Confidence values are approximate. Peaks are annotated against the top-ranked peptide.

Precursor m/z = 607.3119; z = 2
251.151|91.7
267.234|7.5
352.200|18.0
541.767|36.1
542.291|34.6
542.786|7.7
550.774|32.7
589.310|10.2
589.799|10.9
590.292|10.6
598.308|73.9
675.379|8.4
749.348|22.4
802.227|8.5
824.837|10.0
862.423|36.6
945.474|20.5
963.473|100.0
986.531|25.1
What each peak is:
- y6, 749.348
- y7 +L, 862.423
- y8 +T, 963.473
- y9(2+) +H, 550.774
- b2 +LH, 251.151
- b3 +T, 352.200
- y8-H2O, 945.474
- y9-H2O(2+), 541.767
- precursor-H2O(2+), 598.308
Candidate: LHTLTEESQR
Match probability: 90%
Alternative assignments: n/a
Elemental formula: C50H84N16O19; Calculated mass: 1212.6099 Da; Precursor error: -0.5 ppm; Cleavages seen: 4 of 9; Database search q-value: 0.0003; Protein: Adventurous-gliding motility protein Z (aglZ, Q1D823); Species: Myxococcus xanthus; Residues whose order the peaks leave open: T5-R10

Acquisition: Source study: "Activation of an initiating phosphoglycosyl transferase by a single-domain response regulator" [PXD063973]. Derived from Myxococcus xanthus DK 1622. Experimental condition: strain: DK1622 background; material: cells. The proteins were cleaved with trypsin. Precursors were fragmented using HCD; instrument: Orbitrap Exploris 480.